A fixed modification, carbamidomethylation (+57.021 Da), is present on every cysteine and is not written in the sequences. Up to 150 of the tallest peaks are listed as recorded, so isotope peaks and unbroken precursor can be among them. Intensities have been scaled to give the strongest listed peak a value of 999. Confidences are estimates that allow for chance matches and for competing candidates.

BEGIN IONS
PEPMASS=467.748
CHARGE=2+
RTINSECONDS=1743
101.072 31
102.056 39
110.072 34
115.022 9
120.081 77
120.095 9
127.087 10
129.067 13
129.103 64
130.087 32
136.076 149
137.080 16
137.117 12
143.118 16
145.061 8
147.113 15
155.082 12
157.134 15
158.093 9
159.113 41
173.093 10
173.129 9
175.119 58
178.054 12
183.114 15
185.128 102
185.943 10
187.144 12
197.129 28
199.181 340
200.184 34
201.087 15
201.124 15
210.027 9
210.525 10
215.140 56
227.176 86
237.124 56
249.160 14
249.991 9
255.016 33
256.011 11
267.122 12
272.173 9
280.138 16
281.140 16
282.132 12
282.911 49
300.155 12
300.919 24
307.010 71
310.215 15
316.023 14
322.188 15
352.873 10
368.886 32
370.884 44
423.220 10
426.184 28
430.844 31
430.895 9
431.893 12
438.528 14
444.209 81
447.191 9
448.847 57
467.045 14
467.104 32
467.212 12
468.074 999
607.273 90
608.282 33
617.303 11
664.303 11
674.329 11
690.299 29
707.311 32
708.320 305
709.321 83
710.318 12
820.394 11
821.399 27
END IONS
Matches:
#1 LITYGSDR[+10.0083] - confident
PTMs: a heavy SILAC label on R8 | Share of listed intensity explained: 38% | From protein: Propionyl-CoA carboxylase alpha chain, mitochondrial (PCCA, P05165) | Protein positions: 452-459 | Observed mass: 933.481 Da | Residues the ladder does not order: G5-S6
Assigned peaks: immonium Y at 136.076, immonium Y isotope at 137.080, GS internal at 145.061, y1 at 185.128, IT-28 internal at 187.144, IT-18 internal at 197.129, a2 at 199.181, a2 isotope at 200.184, IT internal at 215.140, b2 at 227.176, y2 at 300.155, b3-18 at 310.215, y4 at 444.209, y5 at 607.273, y5 isotope at 608.282, y6 at 708.320, y6 isotope at 709.321, y6 2nd isotope at 710.318, y7 at 821.399

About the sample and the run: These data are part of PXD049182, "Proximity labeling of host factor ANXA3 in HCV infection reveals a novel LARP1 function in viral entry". Sample conditions: organism: Homo sapiens; hepatitis C virus; strain: Huh7.5; material: cell lysate streptavidin pull-down; extract: biotinylated proteins, streptavidin enrichment, in-gel trypsin digest. Peptides were generated by digestion with trypsin. Spectra from Q Exactive, fragmentation method HCD.